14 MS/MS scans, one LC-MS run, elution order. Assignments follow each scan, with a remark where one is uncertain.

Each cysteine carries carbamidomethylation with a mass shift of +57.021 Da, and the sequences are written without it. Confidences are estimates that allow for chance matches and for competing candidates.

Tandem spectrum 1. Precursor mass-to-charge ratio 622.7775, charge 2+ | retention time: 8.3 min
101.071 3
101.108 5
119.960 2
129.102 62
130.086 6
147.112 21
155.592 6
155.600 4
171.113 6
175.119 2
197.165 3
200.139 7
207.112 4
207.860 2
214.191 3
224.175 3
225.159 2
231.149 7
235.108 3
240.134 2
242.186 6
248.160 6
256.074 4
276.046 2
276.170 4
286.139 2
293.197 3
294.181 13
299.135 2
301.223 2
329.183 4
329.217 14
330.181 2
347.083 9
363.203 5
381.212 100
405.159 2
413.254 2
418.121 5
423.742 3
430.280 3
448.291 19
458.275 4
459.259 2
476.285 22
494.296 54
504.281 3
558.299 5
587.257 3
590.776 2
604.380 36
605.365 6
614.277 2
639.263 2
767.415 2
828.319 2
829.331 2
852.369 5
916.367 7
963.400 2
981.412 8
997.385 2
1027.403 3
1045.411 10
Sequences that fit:
1) AKESW(+3.99)EM(+15.99)DTK (toss-up)
Labelled peaks:
101.108,imm. K
129.102,y1-H2O
130.086,y1-NH3
147.112,y1
200.139,b2
248.160,y2
329.183,b3
587.257,y9++
590.776,parent-CH4SO++
639.263,y5
829.331,y6
852.369,y7-CH4SO
916.367,y7
981.412,y8-CH4SO
997.385,b8
1027.403,y8-H2O
1045.411,y8

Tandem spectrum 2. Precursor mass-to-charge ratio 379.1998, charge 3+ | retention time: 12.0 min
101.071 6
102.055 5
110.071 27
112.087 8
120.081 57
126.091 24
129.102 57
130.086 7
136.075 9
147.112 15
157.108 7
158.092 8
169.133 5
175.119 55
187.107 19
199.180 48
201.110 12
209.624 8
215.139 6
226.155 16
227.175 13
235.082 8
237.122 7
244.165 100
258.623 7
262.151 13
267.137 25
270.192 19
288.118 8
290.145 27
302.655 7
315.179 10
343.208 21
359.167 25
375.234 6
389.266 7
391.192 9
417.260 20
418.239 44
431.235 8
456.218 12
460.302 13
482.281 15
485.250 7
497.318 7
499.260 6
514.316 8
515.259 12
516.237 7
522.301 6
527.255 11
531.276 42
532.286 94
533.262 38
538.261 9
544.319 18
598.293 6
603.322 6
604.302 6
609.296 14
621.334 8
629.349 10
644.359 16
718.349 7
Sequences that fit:
1) RLFDAN(+0.98)KDR (very likely)
Protein match: Glucose-6-phosphate isomerase (GPI, P06744) | Position in protein: 28-36
Labelled peaks:
112.087,imm. R-NH3
120.081,imm. F
157.108,y1-H2O
158.092,y1-NH3
175.119,y1
201.110,y3-NH3++
209.624,y3++
258.623,y4-NH3++
267.137,y4++
270.192,b2
290.145,y2
302.655,y5++
389.266,a3
417.260,b3
418.239,y3
515.259,b4-NH3
516.237,y4-NH3
532.286,b4
533.262,y4
603.322,b5
604.302,y5
718.349,b6

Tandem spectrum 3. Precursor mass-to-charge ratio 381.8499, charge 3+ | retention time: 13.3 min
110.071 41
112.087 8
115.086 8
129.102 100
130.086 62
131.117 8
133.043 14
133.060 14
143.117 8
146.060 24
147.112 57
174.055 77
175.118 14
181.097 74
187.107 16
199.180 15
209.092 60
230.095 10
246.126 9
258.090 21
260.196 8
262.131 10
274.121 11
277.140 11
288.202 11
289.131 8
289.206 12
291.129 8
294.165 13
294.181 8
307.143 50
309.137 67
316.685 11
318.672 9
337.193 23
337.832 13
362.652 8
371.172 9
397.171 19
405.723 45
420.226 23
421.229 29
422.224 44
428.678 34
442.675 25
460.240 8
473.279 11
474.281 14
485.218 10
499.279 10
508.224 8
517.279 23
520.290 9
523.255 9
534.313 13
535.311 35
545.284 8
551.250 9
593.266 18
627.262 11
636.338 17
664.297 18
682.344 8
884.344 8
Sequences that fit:
1) DW(+31.99)HRPCLK (very likely)
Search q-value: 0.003 | Protein match: Cysteine-rich protein 1 (CRIP1, P50238) | Position in protein: 23-30
Labelled peaks:
110.071,imm. H
112.087,imm. R-NH3
129.102,y1-H2O
130.086,y1-NH3
133.043,imm. C(cam)
147.112,y1
260.196,y2
337.193,y5++
371.172,internal PCL
405.723,y6++
420.226,y3
442.675,b6++
517.279,y4
551.250,internal HRPC
627.262,b4
884.344,b6

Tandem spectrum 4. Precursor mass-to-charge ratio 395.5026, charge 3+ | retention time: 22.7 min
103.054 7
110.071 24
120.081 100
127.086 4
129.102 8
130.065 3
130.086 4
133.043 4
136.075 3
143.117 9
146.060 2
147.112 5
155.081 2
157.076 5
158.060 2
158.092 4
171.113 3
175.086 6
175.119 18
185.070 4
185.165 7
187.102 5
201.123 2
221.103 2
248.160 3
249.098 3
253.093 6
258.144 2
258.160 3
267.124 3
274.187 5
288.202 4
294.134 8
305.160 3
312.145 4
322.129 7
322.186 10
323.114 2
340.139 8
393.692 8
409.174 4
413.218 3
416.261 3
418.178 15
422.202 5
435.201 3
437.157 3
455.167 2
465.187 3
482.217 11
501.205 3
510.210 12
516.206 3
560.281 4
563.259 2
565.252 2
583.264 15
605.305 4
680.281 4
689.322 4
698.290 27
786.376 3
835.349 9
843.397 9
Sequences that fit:
1) FW(+15.99)HDTCFR (likely)
Labelled peaks:
110.071,imm. H
120.081,imm. F
133.043,imm. C(cam)
158.092,y1-NH3
175.119,y1
253.093,internal HD
305.160,y2-NH3
312.145,internal W(+15.99)H-CO
322.186,y2
340.139,internal W(+15.99)H
409.174,y6-H2O++
418.178,y6++
455.167,internal W(+15.99)HD
465.187,y3-NH3
482.217,y3
510.210,y7-H2O++
565.252,y4-H2O
583.264,y4
680.281,y5-H2O
698.290,y5
835.349,y6

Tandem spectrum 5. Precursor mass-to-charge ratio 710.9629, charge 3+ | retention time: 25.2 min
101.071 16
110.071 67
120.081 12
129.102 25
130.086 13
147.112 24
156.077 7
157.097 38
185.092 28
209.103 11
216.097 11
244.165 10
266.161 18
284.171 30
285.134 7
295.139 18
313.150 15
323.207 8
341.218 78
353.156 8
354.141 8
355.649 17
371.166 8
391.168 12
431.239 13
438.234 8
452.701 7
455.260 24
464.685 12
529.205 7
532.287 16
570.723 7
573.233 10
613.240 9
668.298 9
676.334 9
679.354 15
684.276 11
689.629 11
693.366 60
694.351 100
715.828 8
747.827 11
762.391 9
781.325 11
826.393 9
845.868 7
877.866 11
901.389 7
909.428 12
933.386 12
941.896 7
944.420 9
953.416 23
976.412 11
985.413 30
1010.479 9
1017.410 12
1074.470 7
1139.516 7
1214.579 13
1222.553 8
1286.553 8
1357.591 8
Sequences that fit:
1) PSQMEHAM(+15.99)ETM(+31.99)MFTFHK (toss-up)
2) PSQMEHAM(+15.99)ETMM(+31.99)FTFHK (long shot)
Protein match: Protein S100-A10 (S100A10, P60903) | Position in protein: 2-18
Labelled peaks for the first candidate:
101.071,imm. Q
110.071,imm. H
120.081,imm. F
129.102,y1-H2O
130.086,y1-NH3
147.112,y1
157.097,a2
185.092,b2
266.161,y2-H2O
284.171,y2
295.139,b3-H2O
313.150,b3
355.649,b6++
391.168,b7++
431.239,y3
464.685,b8++
529.205,b9++
532.287,y4
570.723,b10-H2O++
573.233,b5
679.354,y5
689.629,parent-CH4SO+++
781.325,b7
985.413,y16-CH4SO++
1017.410,y16++
1074.470,y8
1286.553,y10-CH4SO
1357.591,y11-CH4SO

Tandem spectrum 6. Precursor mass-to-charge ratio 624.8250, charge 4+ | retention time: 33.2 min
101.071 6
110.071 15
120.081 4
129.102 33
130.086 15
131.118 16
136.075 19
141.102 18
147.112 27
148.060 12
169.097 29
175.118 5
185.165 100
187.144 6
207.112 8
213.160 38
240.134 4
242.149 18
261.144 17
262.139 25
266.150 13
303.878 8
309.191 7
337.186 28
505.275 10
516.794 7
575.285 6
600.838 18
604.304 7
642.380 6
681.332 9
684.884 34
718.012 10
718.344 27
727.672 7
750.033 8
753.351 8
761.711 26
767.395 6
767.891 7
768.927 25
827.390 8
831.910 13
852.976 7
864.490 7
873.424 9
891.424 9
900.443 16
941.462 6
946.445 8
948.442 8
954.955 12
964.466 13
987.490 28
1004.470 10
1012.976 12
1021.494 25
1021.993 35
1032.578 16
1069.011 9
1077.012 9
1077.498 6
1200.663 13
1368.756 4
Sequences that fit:
1) IVLQNGAHEVFNHREVNYIDK with an M+1 precursor (very likely)
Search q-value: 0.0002 | Protein match: Quinone oxidoreductase (CRYZ, Q08257) | Position in protein: 188-208
Labelled peaks:
101.071,imm. Q
110.071,imm. H
120.081,imm. F
129.102,y1-H2O
130.086,y1-NH3
136.075,imm. Y
147.112,y1
185.165,a2
213.160,b2
262.139,y2
681.332,y17+++
761.711,y19+++
767.395,y12++
767.891,y12++ isotope
831.910,y13++
900.443,y14++
964.466,y16++
1012.976,y17-NH3++
1021.494,y17++
1021.993,y17++ isotope
1077.012,y18-NH3++

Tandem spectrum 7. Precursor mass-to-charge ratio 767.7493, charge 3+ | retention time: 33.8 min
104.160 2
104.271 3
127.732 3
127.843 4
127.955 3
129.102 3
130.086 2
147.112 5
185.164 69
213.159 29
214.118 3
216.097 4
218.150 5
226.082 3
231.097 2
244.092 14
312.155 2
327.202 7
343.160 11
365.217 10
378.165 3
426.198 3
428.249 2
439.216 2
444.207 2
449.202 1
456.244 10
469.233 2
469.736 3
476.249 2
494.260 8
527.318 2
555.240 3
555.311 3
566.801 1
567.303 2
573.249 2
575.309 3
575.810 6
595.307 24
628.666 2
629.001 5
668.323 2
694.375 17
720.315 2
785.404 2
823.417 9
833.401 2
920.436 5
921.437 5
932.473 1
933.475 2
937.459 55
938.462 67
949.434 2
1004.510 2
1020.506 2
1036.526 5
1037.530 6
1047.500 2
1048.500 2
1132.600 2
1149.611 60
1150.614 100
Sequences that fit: unidentified

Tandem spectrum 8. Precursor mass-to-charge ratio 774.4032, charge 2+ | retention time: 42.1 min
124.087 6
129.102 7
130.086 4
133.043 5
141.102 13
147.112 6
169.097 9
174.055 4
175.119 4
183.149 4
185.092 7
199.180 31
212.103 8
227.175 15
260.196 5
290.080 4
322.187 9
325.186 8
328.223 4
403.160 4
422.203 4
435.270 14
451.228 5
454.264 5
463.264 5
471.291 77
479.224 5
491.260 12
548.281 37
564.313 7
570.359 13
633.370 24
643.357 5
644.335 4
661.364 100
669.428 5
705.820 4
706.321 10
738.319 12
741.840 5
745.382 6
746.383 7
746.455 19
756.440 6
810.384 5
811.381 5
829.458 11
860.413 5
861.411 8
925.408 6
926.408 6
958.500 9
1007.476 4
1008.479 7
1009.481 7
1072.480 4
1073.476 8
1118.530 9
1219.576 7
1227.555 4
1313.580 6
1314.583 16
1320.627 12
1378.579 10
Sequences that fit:
1) LITTCECVVPNLK with an M+1 precursor (near certain)
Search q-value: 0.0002 | Protein match: Titin (TTN, Q8WZ42) | Position in protein: 16687-16699
Labelled peaks:
129.102,y1-H2O
130.086,y1-NH3
133.043,imm. C(cam)
147.112,y1
199.180,a2
227.175,b2
260.196,y2
325.186,internal PNL
328.223,b3
454.264,y4-NH3
471.291,y4
570.359,y5
669.428,y6
829.458,y7
958.500,y8
1118.530,y9
1219.576,y10
1320.627,y11

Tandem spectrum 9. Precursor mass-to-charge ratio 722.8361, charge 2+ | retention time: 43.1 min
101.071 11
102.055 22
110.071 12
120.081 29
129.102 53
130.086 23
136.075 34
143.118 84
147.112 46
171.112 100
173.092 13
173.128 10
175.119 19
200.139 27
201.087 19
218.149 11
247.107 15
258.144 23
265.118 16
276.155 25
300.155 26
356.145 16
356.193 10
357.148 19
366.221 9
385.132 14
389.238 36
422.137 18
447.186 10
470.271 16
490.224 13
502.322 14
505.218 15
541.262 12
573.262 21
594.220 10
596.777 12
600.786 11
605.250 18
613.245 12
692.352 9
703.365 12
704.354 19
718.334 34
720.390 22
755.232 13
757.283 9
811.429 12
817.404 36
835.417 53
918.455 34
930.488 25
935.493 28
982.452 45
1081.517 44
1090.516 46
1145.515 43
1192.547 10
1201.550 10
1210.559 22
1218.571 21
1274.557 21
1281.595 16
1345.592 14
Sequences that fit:
1) VAEYM(+15.99)DW(+31.99)ILEK (very likely)
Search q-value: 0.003 | Protein match: Plasma kallikrein (KLKB1, P03952) | Position in protein: 614-624
Labelled peaks:
102.055,imm. E
129.102,y1-H2O
130.086,y1-NH3
136.075,imm. Y
143.118,a2
147.112,y1
171.112,b2
173.092,internal AE-CO
201.087,internal AE
258.144,y2-H2O
276.155,y2
300.155,b3
389.238,y3
447.186,internal DW(+31.99)I
502.322,y4
541.262,y8-CH4SO++
573.262,y8++
594.220,internal M(+15.99)DW(+31.99)I
703.365,y5-NH3
720.390,y5
817.404,y6-H2O
835.417,y6
918.455,y7-CH4SO
982.452,y7
1081.517,y8-CH4SO
1145.515,y8
1210.559,y9-CH4SO
1274.557,y9
1281.595,y10-CH4SO
1345.592,y10

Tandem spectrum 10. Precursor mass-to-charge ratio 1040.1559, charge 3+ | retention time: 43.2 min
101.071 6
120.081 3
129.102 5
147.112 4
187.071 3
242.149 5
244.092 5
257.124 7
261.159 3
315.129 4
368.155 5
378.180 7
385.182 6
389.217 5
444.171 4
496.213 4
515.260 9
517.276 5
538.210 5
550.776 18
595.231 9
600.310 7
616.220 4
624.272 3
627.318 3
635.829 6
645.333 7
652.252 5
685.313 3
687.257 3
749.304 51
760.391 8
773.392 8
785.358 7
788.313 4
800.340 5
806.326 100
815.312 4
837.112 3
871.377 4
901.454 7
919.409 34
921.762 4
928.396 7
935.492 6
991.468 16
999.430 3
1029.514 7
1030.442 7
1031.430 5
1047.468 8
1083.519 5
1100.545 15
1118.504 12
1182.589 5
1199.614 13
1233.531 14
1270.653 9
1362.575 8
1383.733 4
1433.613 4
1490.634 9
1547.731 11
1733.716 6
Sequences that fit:
1) FLQQQQQQAVALGGEGAEDAQLGPGGCCAK with an M+2 precursor (near certain)
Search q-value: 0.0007 | Protein match: Protein phosphatase 1 regulatory subunit 3G (PPP1R3G, B7ZBB8) | Position in protein: 98-127
Labelled peaks:
101.071,imm. Q
120.081,imm. F
129.102,y1-H2O
147.112,y1
187.071,internal GE
242.149,internal LQ
244.092,internal GGE
257.124,internal QQ
261.159,b2
315.129,internal DAQ
378.180,y3
385.182,internal QQQ
389.217,b3
444.171,internal EDAQ
517.276,b4
538.210,y4
595.231,y5
627.318,b5-H2O
645.333,b5
652.252,y6
749.304,y7
773.392,b6
806.326,y8
901.454,b7
919.409,y9
1029.514,b8
1030.442,y10-NH3
1047.468,y10
1083.519,b9-NH3
1100.545,b9
1118.504,y11
1182.589,b10-NH3
1199.614,b10
1233.531,y12
1270.653,b11
1362.575,y13
1383.733,b12
1433.613,y14
1490.634,y15
1733.716,y18

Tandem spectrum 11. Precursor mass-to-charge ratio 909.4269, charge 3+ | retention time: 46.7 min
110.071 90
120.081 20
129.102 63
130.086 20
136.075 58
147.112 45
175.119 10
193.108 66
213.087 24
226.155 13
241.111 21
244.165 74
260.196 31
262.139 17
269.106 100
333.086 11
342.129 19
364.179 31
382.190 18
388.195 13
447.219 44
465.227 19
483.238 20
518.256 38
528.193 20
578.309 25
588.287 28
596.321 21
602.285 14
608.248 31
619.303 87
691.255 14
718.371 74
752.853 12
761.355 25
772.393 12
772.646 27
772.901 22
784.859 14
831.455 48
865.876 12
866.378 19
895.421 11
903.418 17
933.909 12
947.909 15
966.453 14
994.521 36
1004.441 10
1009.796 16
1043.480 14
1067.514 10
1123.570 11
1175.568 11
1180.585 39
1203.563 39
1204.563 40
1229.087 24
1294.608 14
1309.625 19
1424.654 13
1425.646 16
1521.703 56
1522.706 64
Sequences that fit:
1) HMLTIKDCGFPDEGEYIVTAGQDK with an M+2 precursor (near certain)
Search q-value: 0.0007 | Protein match: Titin (TTN, Q8WZ42) | Position in protein: 13715-13738
Labelled peaks:
110.071,imm. H
120.081,imm. F
129.102,y1-H2O
130.086,y1-NH3
136.075,imm. Y
147.112,y1
213.087,internal PD
241.111,a2
262.139,y2
269.106,b2
333.086,internal DCG
342.129,internal PDE
364.179,b3-H2O
382.190,b3
447.219,y4
465.227,b4-H2O
483.238,b4
518.256,y5
528.193,internal PDEGE
578.309,b5-H2O
596.321,b5
602.285,b10++
619.303,y6
691.255,internal PDEGEY
718.371,y7
761.355,y14++
831.455,y8
865.876,b15++
866.378,b15++ isotope
994.521,y9
1123.570,y10
1175.568,a10
1180.585,y11
1203.563,b10
1204.563,b10 isotope
1309.625,y12
1424.654,y13
1425.646,y13 isotope
1521.703,y14
1522.706,y14 isotope

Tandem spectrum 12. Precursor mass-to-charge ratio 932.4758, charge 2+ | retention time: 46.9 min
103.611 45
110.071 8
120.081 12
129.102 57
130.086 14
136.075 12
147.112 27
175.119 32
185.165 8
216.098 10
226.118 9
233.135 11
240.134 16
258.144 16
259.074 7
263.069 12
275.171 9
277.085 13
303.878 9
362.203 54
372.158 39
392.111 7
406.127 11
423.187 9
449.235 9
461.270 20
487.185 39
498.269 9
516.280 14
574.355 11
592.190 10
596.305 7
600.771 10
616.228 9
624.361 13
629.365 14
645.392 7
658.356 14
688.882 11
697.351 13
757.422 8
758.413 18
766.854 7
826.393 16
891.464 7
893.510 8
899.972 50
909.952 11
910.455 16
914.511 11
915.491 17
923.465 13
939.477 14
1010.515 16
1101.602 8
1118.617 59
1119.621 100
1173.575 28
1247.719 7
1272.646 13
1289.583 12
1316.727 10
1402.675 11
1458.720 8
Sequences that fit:
1) QLMDEKPQ(+0.98)FTALVSQK (likely)
2) Q(+0.98)LMDEKPQFTALVSQK (long shot)
Protein match: Spectrin beta chain, erythrocytic (SPTB, P11277) | Position in protein: 1338-1353
Labelled peaks for the first candidate:
120.081,imm. F
129.102,y1-H2O
130.086,y1-NH3
147.112,y1
258.144,y2-NH3
275.171,y2
362.203,y3
461.270,y4
574.355,y5
645.392,y6
893.510,y8
923.465,parent-H2O++
1101.602,y10-H2O

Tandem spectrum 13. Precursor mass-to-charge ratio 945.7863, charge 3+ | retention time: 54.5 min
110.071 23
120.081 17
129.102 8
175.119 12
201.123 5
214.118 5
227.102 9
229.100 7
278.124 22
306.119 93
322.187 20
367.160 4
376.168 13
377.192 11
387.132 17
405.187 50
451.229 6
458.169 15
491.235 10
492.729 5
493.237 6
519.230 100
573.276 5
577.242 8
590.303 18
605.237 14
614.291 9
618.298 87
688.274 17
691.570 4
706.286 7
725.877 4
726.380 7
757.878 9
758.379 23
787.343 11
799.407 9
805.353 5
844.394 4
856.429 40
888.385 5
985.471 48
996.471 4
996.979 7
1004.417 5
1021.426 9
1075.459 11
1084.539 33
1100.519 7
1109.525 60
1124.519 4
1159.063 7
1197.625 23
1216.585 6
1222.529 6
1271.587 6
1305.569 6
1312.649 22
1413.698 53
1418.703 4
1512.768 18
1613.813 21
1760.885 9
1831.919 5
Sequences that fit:
1) AN(-17.03)HVNVPECAFTVTDLVEGGKYEFR (likely)
Labelled peaks:
110.071,imm. H
120.081,imm. F
175.119,y1
201.123,internal TV
214.118,internal VN
227.102,internal PE
278.124,a3
306.119,b3
322.187,y2
377.192,a4
387.132,internal PEC
405.187,b4
451.229,y3
458.169,internal PECA
491.235,a5
493.237,y8++
519.230,b5
590.303,a6
605.237,internal PECAF
614.291,y4
618.298,b6
706.286,internal PECAFT
799.407,y6
844.394,b8
856.429,y7
985.471,y8
996.471,y17++
996.979,y17++ isotope
1004.417,b9
1075.459,b10
1084.539,y9
1100.519,y19-H2O++
1109.525,y19++
1159.063,y20++
1197.625,y10
1222.529,b11
1305.569,b12-H2O
1312.649,y11
1413.698,y12
1512.768,y13
1613.813,y14
1760.885,y15
1831.919,y16

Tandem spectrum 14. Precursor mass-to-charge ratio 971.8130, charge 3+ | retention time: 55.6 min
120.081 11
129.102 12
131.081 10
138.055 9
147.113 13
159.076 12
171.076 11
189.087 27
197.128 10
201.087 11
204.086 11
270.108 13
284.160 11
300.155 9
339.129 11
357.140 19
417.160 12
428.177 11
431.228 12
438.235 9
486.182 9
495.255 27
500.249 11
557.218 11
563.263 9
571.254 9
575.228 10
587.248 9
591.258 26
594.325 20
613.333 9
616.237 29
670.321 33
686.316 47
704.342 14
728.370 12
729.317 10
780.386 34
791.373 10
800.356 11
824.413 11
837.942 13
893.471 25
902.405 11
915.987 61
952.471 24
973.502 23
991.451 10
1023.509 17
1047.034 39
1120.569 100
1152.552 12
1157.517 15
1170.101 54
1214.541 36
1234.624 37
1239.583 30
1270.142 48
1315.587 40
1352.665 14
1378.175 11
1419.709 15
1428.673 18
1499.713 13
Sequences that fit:
1) ASN(+0.98)TAEVFFDGVRVPSENVLGEVGSGFK (very likely)
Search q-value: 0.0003 | Protein match: Very long-chain specific acyl-CoA dehydrogenase, mitochondrial (ACADVL, P49748) | Position in protein: 304-331
Labelled peaks:
120.081,imm. F
129.102,y1-H2O
131.081,a2
147.113,y1
159.076,b2
197.128,internal VP
201.087,internal AE
284.160,internal VPS
300.155,internal AEV
357.140,b4-H2O
417.160,internal N(+0.98)TAE
428.177,b5-H2O
438.235,y4
495.255,y5
557.218,b6-H2O
575.228,b6
594.325,y6
780.386,y8
837.942,y16++
893.471,y9
915.987,y18++
973.502,y19++
1047.034,y20++
1120.569,y21++
1170.101,y22++
1234.624,y23++
1270.142,y24++
1378.175,y26++
1419.709,y14

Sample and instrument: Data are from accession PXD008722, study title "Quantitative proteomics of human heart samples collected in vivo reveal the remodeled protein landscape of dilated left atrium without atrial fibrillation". Sample organism: Homo sapiens. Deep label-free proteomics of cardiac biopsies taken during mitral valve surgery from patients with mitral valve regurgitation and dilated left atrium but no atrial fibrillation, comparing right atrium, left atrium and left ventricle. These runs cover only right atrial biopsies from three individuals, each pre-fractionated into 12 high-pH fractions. Peptides were produced with trypsin as the protease. The mass spectrometer used was Q Exactive, with HCD as the fragmentation method.